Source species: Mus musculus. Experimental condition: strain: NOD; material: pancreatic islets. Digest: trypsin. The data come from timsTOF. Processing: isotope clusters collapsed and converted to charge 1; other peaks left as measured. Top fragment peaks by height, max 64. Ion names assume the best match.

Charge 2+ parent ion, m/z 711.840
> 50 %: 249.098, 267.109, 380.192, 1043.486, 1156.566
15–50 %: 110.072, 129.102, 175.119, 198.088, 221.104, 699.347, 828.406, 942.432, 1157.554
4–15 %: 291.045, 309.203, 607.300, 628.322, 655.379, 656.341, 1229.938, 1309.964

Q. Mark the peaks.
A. 175.119 (y1), 628.322 (y6), 699.347 (y7), 828.406 (y8), 942.432 (y9), 1043.486 (y10), 1156.566 (y11), 267.109 (b2), 380.192 (b3), 249.098 (b2-H2O), 110.072 (immonium H)

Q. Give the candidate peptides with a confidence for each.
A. EHLTNEAATGSHR
Probability correct: 0.99

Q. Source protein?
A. Uveal autoantigen with coiled-coil domains and ankyrin repeats (Uaca, Q8CGB3), residues 530 to 542.

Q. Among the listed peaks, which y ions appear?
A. y1, y6, y7, y8, y9, y10 and y11.

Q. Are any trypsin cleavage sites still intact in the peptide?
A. No.